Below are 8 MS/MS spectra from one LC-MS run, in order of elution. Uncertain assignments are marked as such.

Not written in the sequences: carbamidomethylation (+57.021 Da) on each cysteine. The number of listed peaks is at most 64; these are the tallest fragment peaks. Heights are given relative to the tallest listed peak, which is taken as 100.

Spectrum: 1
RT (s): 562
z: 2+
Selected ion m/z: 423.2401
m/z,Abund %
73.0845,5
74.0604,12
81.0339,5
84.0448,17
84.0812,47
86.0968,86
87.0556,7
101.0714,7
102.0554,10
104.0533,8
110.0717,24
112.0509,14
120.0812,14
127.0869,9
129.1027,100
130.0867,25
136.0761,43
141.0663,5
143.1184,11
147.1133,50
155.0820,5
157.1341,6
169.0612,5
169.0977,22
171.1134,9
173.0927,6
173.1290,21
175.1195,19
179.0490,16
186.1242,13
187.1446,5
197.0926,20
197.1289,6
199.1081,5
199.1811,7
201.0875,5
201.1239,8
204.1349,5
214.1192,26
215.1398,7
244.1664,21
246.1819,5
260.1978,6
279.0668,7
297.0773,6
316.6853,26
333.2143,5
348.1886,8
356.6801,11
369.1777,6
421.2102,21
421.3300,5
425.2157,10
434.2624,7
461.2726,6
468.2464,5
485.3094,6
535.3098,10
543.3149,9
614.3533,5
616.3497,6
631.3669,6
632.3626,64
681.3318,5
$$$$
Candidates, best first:
- VNPTTSVK - high
Cleavages seen: 6 of 7
Precursor neutral mass: 844.466 Da
What each peak is:
- imm. T, 74.06
- imm. K-NH3, 84.08
- imm. N, 87.06
- y1-H2O, 129.10
- y1-NH3, 130.09
- y1, 147.11
- a2, 186.12
- b2-NH3, 197.09
- b2, 214.12
- y2, 246.18
- y6²⁺, 316.69
- y3, 333.21
- y4, 434.26
- y5, 535.31
- y6-H2O, 614.35
- y6, 632.36

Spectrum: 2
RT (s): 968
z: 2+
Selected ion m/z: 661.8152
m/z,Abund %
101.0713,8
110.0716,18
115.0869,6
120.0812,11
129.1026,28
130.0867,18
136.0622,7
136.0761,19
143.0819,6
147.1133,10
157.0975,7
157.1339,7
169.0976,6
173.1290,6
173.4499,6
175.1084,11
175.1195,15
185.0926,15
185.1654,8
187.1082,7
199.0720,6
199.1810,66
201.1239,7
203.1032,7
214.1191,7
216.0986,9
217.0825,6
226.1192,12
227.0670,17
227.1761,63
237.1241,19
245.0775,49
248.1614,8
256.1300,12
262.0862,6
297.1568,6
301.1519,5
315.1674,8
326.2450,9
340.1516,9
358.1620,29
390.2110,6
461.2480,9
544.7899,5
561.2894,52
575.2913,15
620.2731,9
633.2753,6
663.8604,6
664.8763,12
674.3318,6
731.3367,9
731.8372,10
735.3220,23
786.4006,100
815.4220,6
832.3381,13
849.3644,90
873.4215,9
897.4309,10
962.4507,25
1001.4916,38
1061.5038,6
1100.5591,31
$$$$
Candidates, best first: no reliable match
Precursor neutral mass: 1321.616 Da
Some peaks fit a peptide that may have been co-isolated: EDLINCNANTR, 2+, precursor 660.30. Ions: y1 175.12, b2 245.08, b3 358.16, y3 390.21, y4 461.25, y5 575.29, y6 735.32, y7 849.36, y8 962.45

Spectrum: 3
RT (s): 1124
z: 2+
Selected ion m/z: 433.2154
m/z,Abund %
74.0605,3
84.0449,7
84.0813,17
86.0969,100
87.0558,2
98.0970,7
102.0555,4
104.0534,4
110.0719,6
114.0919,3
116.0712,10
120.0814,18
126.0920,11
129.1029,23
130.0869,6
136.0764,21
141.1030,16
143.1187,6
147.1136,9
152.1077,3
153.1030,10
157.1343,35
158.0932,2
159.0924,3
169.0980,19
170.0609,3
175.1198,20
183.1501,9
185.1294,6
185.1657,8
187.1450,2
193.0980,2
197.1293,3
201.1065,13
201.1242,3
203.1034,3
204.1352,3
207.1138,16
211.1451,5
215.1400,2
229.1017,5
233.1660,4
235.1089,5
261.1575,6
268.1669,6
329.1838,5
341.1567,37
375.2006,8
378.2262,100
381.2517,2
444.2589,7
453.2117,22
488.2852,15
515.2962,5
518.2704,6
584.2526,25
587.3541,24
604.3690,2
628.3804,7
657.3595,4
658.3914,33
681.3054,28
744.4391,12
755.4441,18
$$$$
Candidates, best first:
- ALPMYDR - very low
Precursor neutral mass: 864.416 Da
What each peak is:
- imm. L/I, 86.10
- imm. M, 104.05
- imm. Y, 136.08
- a2, 157.13
- y1-NH3, 158.09
- y1, 175.12
- b2, 185.13
- y5²⁺, 341.16
- y3, 453.21
- y4, 584.25
- y5, 681.31

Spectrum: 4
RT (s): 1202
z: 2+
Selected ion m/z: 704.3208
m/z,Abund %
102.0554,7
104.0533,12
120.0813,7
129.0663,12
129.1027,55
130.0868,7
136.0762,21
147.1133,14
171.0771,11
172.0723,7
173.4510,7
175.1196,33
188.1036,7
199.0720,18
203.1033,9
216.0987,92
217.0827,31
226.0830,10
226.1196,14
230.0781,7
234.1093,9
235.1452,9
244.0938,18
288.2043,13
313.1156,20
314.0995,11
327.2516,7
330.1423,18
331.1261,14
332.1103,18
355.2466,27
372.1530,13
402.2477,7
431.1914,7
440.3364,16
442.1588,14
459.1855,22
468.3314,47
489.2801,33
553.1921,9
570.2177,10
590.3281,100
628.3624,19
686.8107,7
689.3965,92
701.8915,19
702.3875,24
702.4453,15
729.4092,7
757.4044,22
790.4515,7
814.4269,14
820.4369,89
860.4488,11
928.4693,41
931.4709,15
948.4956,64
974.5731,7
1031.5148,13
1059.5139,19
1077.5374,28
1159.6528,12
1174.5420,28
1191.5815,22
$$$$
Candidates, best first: unidentified
Precursor neutral mass: 1406.627 Da
Some peaks fit a peptide that may have been co-isolated: TNNEQMVTSNLR, 2+, precursor 703.84. Ions: y1 175.12, b2 216.10, y2 288.20, b3 330.14, y3 402.25, b4 459.19, y4 489.28, y5 590.33, y6 689.40, y7 820.44, y8 948.50, y9 1077.54, y10 1191.58

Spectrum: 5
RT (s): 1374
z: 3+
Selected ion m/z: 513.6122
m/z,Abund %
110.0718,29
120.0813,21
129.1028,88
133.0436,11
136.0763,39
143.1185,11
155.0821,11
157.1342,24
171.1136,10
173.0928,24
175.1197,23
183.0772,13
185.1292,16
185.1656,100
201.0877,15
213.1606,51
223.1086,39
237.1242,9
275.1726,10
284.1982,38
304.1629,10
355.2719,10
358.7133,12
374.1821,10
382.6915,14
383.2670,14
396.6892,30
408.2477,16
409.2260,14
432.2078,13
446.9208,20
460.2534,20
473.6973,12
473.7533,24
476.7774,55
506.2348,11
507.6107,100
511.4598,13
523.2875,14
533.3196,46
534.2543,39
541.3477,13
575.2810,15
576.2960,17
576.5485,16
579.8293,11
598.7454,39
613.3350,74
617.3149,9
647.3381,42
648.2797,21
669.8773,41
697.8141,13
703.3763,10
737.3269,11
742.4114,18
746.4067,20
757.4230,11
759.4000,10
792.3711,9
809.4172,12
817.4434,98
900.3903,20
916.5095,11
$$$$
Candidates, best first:
- EALCIHVLGGTGRR - very high
Cleavages seen: 8 of 13
Precursor neutral mass: 1537.815 Da
What each peak is:
- imm. H, 110.07
- imm. C(cam), 133.04
- a2, 173.09
- y1, 175.12
- b2-H2O, 183.08
- b2, 201.09
- y7²⁺, 358.71
- y8²⁺, 408.25
- y11³⁺, 409.23
- y12³⁺, 446.92
- y9²⁺, 476.78
- p-H2O³⁺, 507.61
- y10²⁺, 533.32
- b11²⁺, 576.30
- y11²⁺, 613.34
- y12²⁺, 669.88

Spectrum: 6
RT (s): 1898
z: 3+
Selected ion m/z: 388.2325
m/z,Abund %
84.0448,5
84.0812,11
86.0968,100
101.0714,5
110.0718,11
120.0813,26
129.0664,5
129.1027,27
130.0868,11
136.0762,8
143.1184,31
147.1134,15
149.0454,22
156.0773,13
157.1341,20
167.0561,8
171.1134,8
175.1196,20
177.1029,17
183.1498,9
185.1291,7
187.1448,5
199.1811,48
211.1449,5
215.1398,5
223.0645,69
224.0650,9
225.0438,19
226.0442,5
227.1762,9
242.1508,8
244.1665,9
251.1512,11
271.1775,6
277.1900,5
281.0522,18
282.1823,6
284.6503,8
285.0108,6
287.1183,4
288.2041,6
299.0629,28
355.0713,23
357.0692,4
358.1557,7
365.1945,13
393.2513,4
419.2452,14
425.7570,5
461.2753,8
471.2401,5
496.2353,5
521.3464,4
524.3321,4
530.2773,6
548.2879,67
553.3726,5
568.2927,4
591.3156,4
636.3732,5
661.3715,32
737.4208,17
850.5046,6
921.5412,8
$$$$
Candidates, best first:
- AVALAAKYDLK - low
- AGITEAVKVFK - very low
Precursor neutral mass: 1161.676 Da
What each peak is, assuming the first:
- imm. K-NH3, 84.08
- imm. L/I, 86.10
- y1-H2O, 129.10
- y1-NH3, 130.09
- imm. Y, 136.08
- a2, 143.12
- y1, 147.11
- b2, 171.11
- b3, 242.15
- internal AAK, 271.18
- y8²⁺, 461.28
- y6, 737.42
- y8, 921.54

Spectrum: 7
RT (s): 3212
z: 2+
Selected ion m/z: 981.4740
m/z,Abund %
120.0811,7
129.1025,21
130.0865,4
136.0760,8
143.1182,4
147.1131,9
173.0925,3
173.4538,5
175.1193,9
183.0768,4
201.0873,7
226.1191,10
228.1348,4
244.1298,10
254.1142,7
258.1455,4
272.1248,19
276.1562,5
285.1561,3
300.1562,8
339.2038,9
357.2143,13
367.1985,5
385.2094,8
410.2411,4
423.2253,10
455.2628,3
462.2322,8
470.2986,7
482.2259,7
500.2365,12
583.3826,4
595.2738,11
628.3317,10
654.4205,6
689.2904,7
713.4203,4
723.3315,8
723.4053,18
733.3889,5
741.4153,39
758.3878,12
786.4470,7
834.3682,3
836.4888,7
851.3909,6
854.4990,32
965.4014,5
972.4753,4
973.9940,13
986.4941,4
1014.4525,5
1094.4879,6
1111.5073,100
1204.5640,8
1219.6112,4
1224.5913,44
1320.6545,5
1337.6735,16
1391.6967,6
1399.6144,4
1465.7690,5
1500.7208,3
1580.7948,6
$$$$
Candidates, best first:
- LRLEMDSMPQALDEASR - low
Precursor neutral mass: 1960.933 Da
What each peak is:
- y1, 175.12
- y4, 462.23
- b6, 758.39
- p-H2O²⁺, 972.48
- y9, 986.49
- y11, 1204.56
- b13, 1500.72

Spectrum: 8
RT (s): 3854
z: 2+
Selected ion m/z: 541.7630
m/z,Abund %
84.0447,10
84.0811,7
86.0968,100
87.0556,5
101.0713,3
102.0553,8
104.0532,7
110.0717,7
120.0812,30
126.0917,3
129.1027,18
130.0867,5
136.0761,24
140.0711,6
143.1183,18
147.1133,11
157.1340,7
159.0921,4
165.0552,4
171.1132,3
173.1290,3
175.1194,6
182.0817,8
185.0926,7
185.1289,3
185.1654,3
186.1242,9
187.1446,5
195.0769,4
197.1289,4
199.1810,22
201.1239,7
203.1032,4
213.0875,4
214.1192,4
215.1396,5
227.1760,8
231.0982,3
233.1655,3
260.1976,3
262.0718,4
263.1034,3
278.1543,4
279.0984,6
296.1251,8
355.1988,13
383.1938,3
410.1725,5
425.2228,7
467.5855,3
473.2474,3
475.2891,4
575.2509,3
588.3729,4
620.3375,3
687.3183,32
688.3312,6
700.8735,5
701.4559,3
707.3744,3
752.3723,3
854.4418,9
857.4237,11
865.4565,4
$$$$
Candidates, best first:
- KAVEDDFMK - very low
Precursor neutral mass: 1081.511 Da
What each peak is:
- imm. E-H2O, 84.04
- imm. K-NH3, 84.08
- imm. E, 102.06
- imm. M, 104.05
- imm. F, 120.08
- y1-H2O, 129.10
- y1-NH3, 130.09
- y1, 147.11
- y2, 278.15
- y3, 425.22

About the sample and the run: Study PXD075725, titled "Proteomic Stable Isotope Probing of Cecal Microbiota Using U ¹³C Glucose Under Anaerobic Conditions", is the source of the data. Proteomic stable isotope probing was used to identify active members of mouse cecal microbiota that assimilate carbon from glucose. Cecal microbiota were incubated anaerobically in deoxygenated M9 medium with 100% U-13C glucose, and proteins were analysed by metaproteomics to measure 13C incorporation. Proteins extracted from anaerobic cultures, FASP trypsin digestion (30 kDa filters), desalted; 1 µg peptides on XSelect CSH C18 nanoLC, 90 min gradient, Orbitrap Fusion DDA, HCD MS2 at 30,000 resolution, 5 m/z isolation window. Sample conditions: organism: mouse cecal microbiota; treatment: 100% U-13C glucose labelling; medium: deoxygenated M9 medium with 0.3 g/L sodium thioglycolate; setting: anaerobic incubation. The sample was digested using trypsin. Spectra were recorded on Orbitrap Fusion Lumos using HCD fragmentation.